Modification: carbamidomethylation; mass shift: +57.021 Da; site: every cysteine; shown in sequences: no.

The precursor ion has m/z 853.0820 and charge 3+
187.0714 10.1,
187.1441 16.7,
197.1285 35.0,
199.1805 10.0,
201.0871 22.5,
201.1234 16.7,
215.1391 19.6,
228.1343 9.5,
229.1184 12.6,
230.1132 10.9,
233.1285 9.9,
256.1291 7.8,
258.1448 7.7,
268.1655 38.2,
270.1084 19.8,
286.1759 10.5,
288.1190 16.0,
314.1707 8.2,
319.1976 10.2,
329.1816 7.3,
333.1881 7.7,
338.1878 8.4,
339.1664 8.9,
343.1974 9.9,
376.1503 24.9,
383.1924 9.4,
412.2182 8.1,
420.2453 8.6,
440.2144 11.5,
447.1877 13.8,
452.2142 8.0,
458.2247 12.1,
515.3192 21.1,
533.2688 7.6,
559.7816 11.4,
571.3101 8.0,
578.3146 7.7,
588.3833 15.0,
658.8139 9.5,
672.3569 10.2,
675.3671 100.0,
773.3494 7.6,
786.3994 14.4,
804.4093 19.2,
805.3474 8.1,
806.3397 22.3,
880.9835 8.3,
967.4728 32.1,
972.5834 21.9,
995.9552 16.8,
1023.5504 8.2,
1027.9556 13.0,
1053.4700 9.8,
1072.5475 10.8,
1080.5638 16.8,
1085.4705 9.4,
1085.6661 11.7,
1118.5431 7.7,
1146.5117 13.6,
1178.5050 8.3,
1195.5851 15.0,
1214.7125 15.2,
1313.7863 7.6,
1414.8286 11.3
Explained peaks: 319.1976 = y_3 +TAK, 420.2453 = y_4 +T, 578.3146 = y_6 +GT, 675.3671 = y_7 +P, 338.1878 = y_7 2+, 804.4093 = y_8 +E, 967.4728 = y_9 +Y, 1080.5638 = y_10 +L, 1195.5851 = y_11 +D, 201.0871 = b_2 +AE, 314.1707 = b_3 +I, 458.2247 = b_5 +SG, 571.3101 = b_6 +L, 672.3569 = b_7 +T, 1118.5431 = b_11, 201.1234 = y_2-NH3, 329.1816 = y_7-H2O 2+, 786.3994 = y_8-H2O, 383.1924 = b_4-H2O, 440.2144 = b_5-H2O, 286.1759 = a_3, 256.1291 = int(PGT), 258.1448 = int(ISG), 376.1503 = int(PYD), 447.1877 = int(PYDA)
Proposed peptide: AEISGLTPYDAMLDLYEPGTTTAK [near certain]
Mods: none
Chemical formula: C113H177N25O40S
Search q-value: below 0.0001
Protein's organism: Aliivibrio salmonicida
Residues the ladder does not order: A1-E2, S4-G5, P8-A11, M12-L13, G19-T20, T22-K24

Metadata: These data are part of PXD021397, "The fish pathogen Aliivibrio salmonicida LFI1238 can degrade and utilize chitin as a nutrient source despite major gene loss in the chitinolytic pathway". The sample material stems from Aliivibrio salmonicida LFI1238. Conditions of this sample: strain: LFI1238; medium: minimal medium with 1% beta-chitin as sole carbon source; time: mid-exponential phase. The protease used was trypsin. Instrument used: Q Exactive. Fragmentation used: HCD.